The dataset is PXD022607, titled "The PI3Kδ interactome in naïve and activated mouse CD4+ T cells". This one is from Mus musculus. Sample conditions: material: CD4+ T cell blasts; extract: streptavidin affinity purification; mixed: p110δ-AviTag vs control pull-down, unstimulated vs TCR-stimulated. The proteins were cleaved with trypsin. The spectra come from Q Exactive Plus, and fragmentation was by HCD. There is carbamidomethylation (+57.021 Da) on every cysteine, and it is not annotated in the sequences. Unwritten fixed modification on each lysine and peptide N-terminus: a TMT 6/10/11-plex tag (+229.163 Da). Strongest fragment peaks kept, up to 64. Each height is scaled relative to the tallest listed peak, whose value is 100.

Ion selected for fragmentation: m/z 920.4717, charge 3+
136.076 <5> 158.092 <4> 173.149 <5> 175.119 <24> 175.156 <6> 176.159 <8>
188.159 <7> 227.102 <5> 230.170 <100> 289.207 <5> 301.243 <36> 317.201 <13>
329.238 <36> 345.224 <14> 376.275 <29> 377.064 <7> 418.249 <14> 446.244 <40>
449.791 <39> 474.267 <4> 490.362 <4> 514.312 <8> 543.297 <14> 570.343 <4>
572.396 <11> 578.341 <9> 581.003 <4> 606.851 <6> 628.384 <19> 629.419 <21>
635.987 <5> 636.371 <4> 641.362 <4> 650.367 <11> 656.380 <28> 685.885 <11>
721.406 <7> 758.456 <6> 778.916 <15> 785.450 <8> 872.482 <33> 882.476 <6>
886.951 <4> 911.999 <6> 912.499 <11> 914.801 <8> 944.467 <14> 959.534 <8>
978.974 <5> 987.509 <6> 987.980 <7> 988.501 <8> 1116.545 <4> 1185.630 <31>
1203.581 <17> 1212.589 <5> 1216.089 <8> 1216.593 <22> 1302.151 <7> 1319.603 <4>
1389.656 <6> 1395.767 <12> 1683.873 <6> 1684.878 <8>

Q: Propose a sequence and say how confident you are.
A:
* VPKDEQGSAADSEDSPTIEAVR (0.99)

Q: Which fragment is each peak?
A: 175.119 (y1) | 345.224 (y3) | 474.267 (y4) | 785.450 (y7) | 872.482 (y8) | 987.509 (y9) | 1116.545 (y10) | 1203.581 (y11) | 1389.656 (y13) | 1216.089 (y21²⁺) | 329.238 (b1) | 449.791 (b4²⁺) | 514.312 (b5²⁺) | 578.341 (b6²⁺) | 606.851 (b7²⁺) | 650.367 (b8²⁺) | 685.885 (b9²⁺) | 721.406 (b10²⁺) | 778.916 (b11²⁺) | 886.951 (b13²⁺) | 944.467 (b14²⁺) | 987.980 (b15²⁺) | 158.092 (y1-NH3) | 641.362 (b8-H2O²⁺) | 978.974 (b15-H2O²⁺) | 301.243 (a1) | 914.801 (precursor-NH3³⁺) | 570.343 (internal PKD) | 230.170 (whole tag) | 1216.593 (y21²⁺ 13C)

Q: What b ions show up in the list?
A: b1, b4, b5, b6, b7, b8, b9, b10, b11, b13, b14 and b15.

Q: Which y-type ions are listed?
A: y1, y3, y4, y7, y8, y9, y10, y11, y13 and y21.